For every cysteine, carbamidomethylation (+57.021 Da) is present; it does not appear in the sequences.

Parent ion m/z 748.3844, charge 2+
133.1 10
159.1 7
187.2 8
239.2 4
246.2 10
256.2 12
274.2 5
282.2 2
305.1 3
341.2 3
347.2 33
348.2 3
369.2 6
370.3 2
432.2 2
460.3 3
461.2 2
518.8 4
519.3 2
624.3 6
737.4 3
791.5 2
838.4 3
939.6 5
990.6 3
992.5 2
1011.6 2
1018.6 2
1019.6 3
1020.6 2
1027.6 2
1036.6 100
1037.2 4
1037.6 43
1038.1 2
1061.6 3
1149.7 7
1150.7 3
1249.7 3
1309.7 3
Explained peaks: 624.3 -> y5, 737.4 -> y6 +I, 369.2 -> y6++, 838.4 -> y7 +T, 939.6 -> y8 +T, 1036.6 -> y9 +P, 518.8 -> y9++, 1149.7 -> y10 +I, 1309.7 -> y11 +C, 187.2 -> b2 +SV, 347.2 -> b3 +C, 460.3 -> b4 +I, 1019.6 -> y9-NH3, 159.1 -> a2, 432.2 -> a4, 1020.6 -> y9-NH3 13C, 1150.7 -> y10 13C
Suggested sequence: SVCIPTTIYATNR 0.99
Explained intensity: 61%
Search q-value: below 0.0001
Protein match: NAD-dependent epimerase/dehydratase (Nmar_0122, A9A161)
Position in protein: 138-150
Precursor neutral mass: 1494.754 Da

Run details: Organism(s): Nitrosopumilus maritimus SCM1. Sample details: strain: SCM1; material: whole cells; medium: trace metal clean medium with 1 mM ammonia. Proteins were digested with trypsin. Spectra from Orbitrap Fusion. The fragment scans are low resolution (about ±0.5 m/z).